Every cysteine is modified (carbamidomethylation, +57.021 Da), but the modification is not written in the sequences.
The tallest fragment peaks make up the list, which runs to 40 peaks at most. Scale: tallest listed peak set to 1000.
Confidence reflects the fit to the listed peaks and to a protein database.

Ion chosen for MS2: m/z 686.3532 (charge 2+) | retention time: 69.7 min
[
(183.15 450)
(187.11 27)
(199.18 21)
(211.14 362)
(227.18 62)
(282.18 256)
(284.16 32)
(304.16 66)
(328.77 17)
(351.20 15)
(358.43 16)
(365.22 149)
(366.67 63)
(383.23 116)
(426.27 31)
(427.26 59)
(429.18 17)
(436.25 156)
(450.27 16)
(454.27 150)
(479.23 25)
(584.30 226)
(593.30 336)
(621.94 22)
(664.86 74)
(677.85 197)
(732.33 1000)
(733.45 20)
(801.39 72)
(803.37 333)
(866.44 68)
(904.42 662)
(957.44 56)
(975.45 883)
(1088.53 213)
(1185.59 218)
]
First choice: SVPLATAPMAEQ(deam)R
Confidence in the match: 0.99
Error: +4.0 ppm
Share of listed intensity explained: 85%
Source protein: Coatomer subunit gamma-1 (COPG1, Q9Y678)
Residues: 578-590
Observed mass: 1370.692 Da
Fragment ions:
- internal-PL-CO, 183.15
- b2, 187.11
- internal-PL, 211.14
- internal-PLA, 282.18
- b3, 284.16
- y2, 304.16
- y6^2, 366.67
- internal-PLAT, 383.23
- internal-PMAE, 429.18
- b5-H2O, 450.27
- internal-PLATA, 454.27
- y9-H2O^2, 479.23
- y11-H2O^2, 584.30
- y11^2, 593.30
- y6, 732.33
- y7, 803.37
- y8, 904.42
- y9-H2O, 957.44
- y9, 975.45
- y10, 1088.53
- y11, 1185.59

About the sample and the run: This one is from Homo sapiens. A methods benchmark asking whether a fast online 2D SCX-RP UHPLC-MS/MS workflow can match or beat long-gradient 1D RP UHPLC-MS/MS for proteome coverage, given total analysis time and sample amount. A human cell lysate digest was analysed by 1D runs with gradients from 45 to 600 min in triplicate, and by 2D runs with short or long gradients over SCX salt-step fractions. Sample details: run type: fraction series; material: cell lysate tryptic digest; method: 2D SCX-RP UHPLC-MS/MS, long gradients; fraction: SCX 20 mM salt step. Digestion: trypsin. Fragmentation technique: HCD.